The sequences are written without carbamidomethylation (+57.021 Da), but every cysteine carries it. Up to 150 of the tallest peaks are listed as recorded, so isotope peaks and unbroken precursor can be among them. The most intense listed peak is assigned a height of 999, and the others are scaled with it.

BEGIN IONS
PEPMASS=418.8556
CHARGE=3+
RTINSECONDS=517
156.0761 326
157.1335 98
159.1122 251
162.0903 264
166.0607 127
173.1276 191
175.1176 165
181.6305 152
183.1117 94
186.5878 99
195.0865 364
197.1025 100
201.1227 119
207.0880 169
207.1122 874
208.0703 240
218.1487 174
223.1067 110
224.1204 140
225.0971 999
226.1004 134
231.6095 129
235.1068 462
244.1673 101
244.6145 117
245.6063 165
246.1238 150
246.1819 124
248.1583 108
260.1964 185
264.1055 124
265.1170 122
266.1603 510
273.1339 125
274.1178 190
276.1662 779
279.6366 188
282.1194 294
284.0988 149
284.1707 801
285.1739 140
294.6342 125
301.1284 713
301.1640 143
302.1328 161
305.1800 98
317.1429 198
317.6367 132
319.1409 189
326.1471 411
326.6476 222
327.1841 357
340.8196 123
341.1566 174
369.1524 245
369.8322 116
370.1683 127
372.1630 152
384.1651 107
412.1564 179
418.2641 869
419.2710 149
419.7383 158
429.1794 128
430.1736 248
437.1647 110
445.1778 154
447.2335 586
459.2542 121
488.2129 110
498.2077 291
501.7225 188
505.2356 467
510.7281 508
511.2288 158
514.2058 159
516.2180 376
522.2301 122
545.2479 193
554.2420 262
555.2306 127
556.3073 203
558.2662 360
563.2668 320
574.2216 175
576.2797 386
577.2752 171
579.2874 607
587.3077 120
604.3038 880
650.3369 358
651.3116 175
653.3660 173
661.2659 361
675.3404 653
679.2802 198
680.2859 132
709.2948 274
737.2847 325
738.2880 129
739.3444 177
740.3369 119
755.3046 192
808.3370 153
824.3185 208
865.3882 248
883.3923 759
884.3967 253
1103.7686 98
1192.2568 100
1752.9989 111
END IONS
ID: FSHGSYEYHK
Reliability: 99%
Modified residues: none
Elemental formula: C58H75N15O17
Calculated mass: 1253.5465 Da
Precursor mass error: -1.2 ppm
Matched intensity: 36%
Cleavages seen: 7 of 9
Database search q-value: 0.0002
Measured neutral mass: 1253.545 Da
Order not fixed by the main ion series: G4-S5, H9-K10
Peak assignments: 207.1122 = a2, 284.1707 = y2, 883.3923 = y7, 447.2335 = y3, 266.1603 = y2-H2O, 510.7281 = y8²⁺, 235.1068 = b2, 576.2797 = y4, 516.2180 = b5, 661.2659 = b6-H2O, 558.2662 = y4-H2O, 282.1194 = int. SHG, 498.2077 = b5-H2O, 554.2420 = y9²⁺, 884.3967 = y7 13C, 865.3882 = y7-H2O, 430.1736 = int. EYH, 369.1524 = int. SHGS, 679.2802 = b6, 279.6366 = y4-H2O²⁺, 501.7225 = y8-H2O²⁺, 739.3444 = y5, 511.2288 = y8²⁺ 13C, 445.1778 = int. HGSY, 372.1630 = b3, 224.1204 = y3²⁺, 285.1739 = y2 13C, 680.2859 = b6 13C, 370.1683 = y5²⁺, 340.8196 = y8³⁺, 369.8322 = y9³⁺, 437.1647 = int. GSYE, 186.5878 = b3²⁺

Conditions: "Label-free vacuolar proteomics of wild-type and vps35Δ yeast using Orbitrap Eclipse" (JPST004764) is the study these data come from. Source species: Saccharomyces cerevisiae. Recorded for this sample: strain: BY4741; material: isolated vacuoles; genotype: wild type; time: stationary phase. Cleavage enzyme: trypsin. Fragmentation was carried out by HCD, with Orbitrap Eclipse as the instrument.